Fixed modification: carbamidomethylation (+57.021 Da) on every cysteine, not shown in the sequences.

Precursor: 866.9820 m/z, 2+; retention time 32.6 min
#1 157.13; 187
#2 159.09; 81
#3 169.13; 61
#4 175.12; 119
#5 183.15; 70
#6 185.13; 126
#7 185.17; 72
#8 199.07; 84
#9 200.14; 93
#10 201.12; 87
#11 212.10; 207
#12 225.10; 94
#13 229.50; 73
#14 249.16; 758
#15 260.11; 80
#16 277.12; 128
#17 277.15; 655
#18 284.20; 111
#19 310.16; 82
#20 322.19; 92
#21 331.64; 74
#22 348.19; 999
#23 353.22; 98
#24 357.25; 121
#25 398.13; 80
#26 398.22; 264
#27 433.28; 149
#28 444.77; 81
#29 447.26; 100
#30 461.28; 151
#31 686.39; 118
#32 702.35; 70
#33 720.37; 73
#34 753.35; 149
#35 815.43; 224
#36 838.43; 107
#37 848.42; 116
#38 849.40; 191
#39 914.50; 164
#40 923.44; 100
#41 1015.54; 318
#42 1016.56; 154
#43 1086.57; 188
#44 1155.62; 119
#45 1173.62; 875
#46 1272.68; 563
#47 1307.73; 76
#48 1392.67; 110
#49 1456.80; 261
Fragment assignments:
y3+ +PIK	357.25
y6+ +TNN	686.39
y7+ +E	815.43
y8+ +V	914.50
y9+ +T	1015.54
y10+ +A	1086.57
y11+ +S	1173.62
y12+ +V	1272.68
y14+ +AI	1456.80
b2+ +YI	277.15
b3+ +A	348.19
b4+ +I	461.28
y11-H2O+	1155.62
a2+	249.16
a4+	433.28
int(IA-CO)	157.13
int(IA)	185.13
int(TV)	201.12
int(NP)	212.10
int(AIV)	284.20
Top hit: YIAIVSATVETNNPIK (99%)
Mass error: +5.0 ppm
Share of listed intensity explained: 68%
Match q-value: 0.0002
Residues the ladder does not order: Y1-I2, T11-N13, P14-K16

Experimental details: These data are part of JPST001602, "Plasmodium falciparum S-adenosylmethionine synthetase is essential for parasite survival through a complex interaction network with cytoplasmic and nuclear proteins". Experimental condition: organism: Plasmodium falciparum; strain: NF54; extract: streptavidin pull-down of biotinylated proteins; method: nanoLC-MS/MS Orbitrap Exploris 480 DDA positive mode. The protease here was trypsin. Fragmentation technique: HCD.